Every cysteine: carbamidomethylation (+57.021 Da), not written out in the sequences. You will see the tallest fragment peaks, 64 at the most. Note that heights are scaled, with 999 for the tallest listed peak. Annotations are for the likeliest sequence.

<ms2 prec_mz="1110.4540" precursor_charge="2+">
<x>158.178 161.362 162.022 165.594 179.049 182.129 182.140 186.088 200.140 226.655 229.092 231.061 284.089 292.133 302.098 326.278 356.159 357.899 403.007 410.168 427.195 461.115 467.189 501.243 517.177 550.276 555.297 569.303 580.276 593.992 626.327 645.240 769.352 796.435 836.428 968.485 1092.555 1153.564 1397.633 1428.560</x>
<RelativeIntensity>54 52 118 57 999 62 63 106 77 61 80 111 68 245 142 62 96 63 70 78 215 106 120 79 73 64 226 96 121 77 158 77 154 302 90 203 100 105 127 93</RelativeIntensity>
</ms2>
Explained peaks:
179.05: y1 +C
292.13: y2 +L
200.14: b2 +KA
626.33: b7
796.44: b9 +GL
968.49: b11 +GD
1153.56: b13 +GQ
1397.63: b15 +ED
182.13: b2-18
836.43: b10-17
186.09: internal NA
231.06: internal DD
284.09: internal DEG-18
302.10: internal DEG
356.16: internal PSGN
427.20: internal PSGNA
461.12: internal DDDD
Sequence: KAPSGNAGLGDGQEDDDDEGLC (confidence 0.90)
Matched intensity: 61% | Bond coverage: 8 of 21 | Measured neutral mass: 2218.893 Da | Order not fixed by the main ion series: K1-A2, P3-A7, G8-L9, G10-D11, G12-Q13, E14-D15, D16-G20

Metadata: The biological source of the sample is Caenorhabditis elegans. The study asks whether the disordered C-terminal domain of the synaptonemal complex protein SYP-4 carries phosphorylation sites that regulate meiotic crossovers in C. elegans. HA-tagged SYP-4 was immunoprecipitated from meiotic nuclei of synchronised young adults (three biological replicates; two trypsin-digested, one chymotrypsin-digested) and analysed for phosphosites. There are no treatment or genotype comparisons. The sample: strain: syp-4::ha(ie29); gfp::cosa-1(meIs8); genotype: HA-tagged SYP-4, GFP-tagged COSA-1; material: meiotic nuclei from germline; time: young adult (48 hours after L1); medium: peptone-enriched nematode growth medium with E. coli OP50; treatment: bait: anti-HA antibody (SYP-4::HA); extract: anti-HA immunoprecipitation, in-gel digestion. Enzyme: chymotrypsin.